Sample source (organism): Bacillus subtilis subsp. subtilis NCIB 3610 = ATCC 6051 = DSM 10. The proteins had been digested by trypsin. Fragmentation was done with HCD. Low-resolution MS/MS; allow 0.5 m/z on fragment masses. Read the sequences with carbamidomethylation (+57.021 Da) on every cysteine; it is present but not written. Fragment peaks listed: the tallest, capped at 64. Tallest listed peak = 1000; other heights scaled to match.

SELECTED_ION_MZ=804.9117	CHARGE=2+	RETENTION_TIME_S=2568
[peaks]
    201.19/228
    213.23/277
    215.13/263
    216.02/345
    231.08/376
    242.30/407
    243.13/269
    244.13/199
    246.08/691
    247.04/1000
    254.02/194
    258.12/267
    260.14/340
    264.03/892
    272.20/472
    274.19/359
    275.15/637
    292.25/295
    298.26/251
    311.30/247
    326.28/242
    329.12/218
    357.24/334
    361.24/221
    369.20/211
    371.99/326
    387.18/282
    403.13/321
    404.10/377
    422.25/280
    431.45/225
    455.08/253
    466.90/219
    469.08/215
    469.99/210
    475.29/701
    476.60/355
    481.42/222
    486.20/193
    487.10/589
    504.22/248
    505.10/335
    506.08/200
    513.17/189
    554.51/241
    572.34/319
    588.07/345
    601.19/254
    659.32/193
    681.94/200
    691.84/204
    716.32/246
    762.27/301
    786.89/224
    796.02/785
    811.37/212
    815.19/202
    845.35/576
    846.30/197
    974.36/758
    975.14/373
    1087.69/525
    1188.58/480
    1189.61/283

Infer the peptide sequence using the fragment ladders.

The precursor at m/z 804.9117 with charge 2+ has a neutral mass of 1607.809 Da.

y series, C-terminal end first, starting from the mass of water plus a proton (19.018):
y2 260.14: +241.12 = a gap that could be K/Q + L/I
y3 361.24: +101.10 = T
y4 475.29: +114.05 = N
y5 588.07: +112.78 = L/I
y6 716.32: +128.25 = K/Q
y7 845.35: +129.03 = E
y8 974.36: +129.01 = E
y9 1087.69: +113.33 = L/I
y10 1188.58: +100.89 = T
Between the last y ion and the whole peptide (MH+): 420.24 = a gap, not read here

From these steps alone: [gap 420.24]TLEE(K/Q)LNT[gap 241.12]. L is written for L/I.

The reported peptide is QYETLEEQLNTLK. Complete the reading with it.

420.24 Da is QYE, whose residues add up to 420.164.
241.12 Da is LK, whose residues add up to 241.179.
Peptide mass: 1607.804 Da (calculated).

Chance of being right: 99%
Peak annotations: 260.14 (y2), 264.03 (a2), 274.19 (b2-H2O), 292.25 (b2), 361.24 (y3), 403.13 (b3-H2O), 404.10 (b3-NH3), 475.29 (y4), 504.22 (b4-H2O), 505.10 (b4-NH3), 588.07 (y5), 659.32 (y11²⁺), 716.32 (y6), 796.02 (p-H2O²⁺), 845.35 (y7), 846.30 (y7 iso1), 974.36 (y8), 1087.69 (y9), 1188.58 (y10), 1189.61 (y10 iso1)